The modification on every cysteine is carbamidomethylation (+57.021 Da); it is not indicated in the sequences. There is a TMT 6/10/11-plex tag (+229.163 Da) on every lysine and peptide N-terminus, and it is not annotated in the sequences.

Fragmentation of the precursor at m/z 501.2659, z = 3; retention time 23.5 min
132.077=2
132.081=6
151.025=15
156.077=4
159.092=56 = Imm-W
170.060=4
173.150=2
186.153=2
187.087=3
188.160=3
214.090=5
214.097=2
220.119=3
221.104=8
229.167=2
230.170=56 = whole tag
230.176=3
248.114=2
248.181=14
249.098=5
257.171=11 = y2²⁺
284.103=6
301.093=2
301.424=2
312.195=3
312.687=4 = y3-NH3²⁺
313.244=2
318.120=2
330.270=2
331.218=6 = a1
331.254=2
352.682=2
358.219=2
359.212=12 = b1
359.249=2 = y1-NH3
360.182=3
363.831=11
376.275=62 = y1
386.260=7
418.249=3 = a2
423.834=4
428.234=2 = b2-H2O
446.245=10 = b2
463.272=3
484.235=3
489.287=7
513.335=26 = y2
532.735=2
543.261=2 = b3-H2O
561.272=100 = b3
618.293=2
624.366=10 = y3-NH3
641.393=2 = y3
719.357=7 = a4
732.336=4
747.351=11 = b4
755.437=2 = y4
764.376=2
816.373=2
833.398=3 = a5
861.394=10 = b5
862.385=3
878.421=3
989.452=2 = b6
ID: ESDWNQHK (prob. 99%)
Modified residues: only the fixed ones; Molecular formula: C60[13C]8H102N16[15N]2O20; Theoretical neutral mass: 1500.7727 Da; Explained intensity: 71%; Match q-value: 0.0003; Organism: Mus musculus; Precursor neutral mass: 1500.776 Da

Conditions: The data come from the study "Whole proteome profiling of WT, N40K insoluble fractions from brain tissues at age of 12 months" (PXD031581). The sample is from Mus musculus. Sample conditions: run type: fraction series; material: hippocampus; time: 12 months of age; extract: RIPA-insoluble fraction (8 M urea, 2% SDS); tmt mix: wild type and N40K transgenic; fraction: 32. Proteins were proteolysed with trypsin. Instrument and fragmentation method: Q Exactive HF, HCD.